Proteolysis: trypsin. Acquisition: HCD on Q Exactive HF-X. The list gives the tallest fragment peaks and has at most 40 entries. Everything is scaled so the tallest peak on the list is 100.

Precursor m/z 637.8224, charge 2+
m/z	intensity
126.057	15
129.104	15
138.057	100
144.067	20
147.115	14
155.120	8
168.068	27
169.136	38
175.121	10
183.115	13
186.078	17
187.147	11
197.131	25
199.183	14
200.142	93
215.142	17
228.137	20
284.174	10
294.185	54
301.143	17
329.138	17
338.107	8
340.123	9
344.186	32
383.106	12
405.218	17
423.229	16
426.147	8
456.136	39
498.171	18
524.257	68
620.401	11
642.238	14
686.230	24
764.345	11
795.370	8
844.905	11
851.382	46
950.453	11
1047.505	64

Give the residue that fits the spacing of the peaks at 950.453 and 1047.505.
That is a gap of 97.052, so it matches proline (P) (residue mass 97.053).

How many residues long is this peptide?
11 residues in total.

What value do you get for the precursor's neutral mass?
1273.630 Da [(m/z − 1.00728) × 2].

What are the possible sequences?
NLPVSGEYMHK 0.99

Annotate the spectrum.
| m/z | ion |
|---|---|
| 129.104 | y_1-H2O |
| 147.115 | y_1 |
| 200.142 | a_2 |
| 228.137 | b_2 |
| 284.174 | y_2 |
| 524.257 | y_9++ |
| 764.345 | y_6 |
| 851.382 | y_7 |
| 950.453 | y_8 |
| 1047.505 | y_9 |

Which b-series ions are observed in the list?
b2.

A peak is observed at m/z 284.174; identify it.
The ion at m/z 284.174 is y_2, corresponding to the last 2 residues (HK), charge 1+.

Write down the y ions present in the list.
y1, y2, y6, y7, y8 and y9.

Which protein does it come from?
Quinone-dependent D-lactate dehydrogenase (dld, A0AB35FX32, Leuconostoc gelidum), residues 293 to 303 (not unique: other genes encoding it, 1).